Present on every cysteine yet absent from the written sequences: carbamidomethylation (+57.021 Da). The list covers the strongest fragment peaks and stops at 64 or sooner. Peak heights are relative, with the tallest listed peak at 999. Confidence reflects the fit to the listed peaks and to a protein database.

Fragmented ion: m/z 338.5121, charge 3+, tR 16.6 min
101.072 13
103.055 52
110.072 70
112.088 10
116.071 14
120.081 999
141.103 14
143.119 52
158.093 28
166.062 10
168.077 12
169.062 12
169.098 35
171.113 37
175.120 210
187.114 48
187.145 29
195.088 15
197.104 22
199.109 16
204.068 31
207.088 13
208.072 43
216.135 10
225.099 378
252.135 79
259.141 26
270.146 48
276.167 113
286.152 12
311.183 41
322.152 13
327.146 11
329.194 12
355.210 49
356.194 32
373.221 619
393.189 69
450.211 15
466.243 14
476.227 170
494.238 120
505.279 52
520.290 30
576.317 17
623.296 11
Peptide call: SHPATFPTR
Chance of being right: 99%
Modified residues: none
Chemical formula: C45H68N14O13
Theoretical neutral mass: 1012.5090 Da
Explained intensity: 88%
Protein: Aryl hydrocarbon receptor repressor (AHRR, A9YTQ3)
Position in protein: 565-573
Species: Homo sapiens
Neutral mass: 1012.514 Da
Stretches of unproven order: S1-H2
Assignments:
101.072 13 unknown
103.055 52 unknown
110.072 70 immonium H
112.088 10 immonium R-NH3
116.071 14 unknown
120.081 999 immonium F
141.103 14 int(PA-CO)
143.119 52 unknown
158.093 28 y1-NH3
166.062 10 unknown
168.077 12 unknown
169.062 12 unknown
169.098 35 int(PA)
171.113 37 int(PT-CO)
175.120 210 y1
187.114 48 y3^2
187.145 29 unknown
195.088 15 unknown
197.104 22 a2
199.109 16 int(PT)
204.068 31 unknown
207.088 13 b2-H2O
208.072 43 unknown
216.135 10 unknown
225.099 378 b2
252.135 79 y4-NH3^2
259.141 26 y2-NH3
270.146 48 int(PAT)
276.167 113 y2
286.152 12 unknown
311.183 41 unknown
322.152 13 b3
327.146 11 unknown
329.194 12 unknown
355.210 49 y3-H2O
356.194 32 y3-NH3
373.221 619 y3
393.189 69 b4
450.211 15 unknown
466.243 14 a5
476.227 170 b5-H2O
494.238 120 b5
505.279 52 unknown
520.290 30 y4
576.317 17 unknown
623.296 11 b6-H2O

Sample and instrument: Organism(s): Homo sapiens. Sample details: strain: U2OS; material: cells; method: Q Exactive HF; fraction: F2. The peptides result from digestion with trypsin. Frag. method: HCD.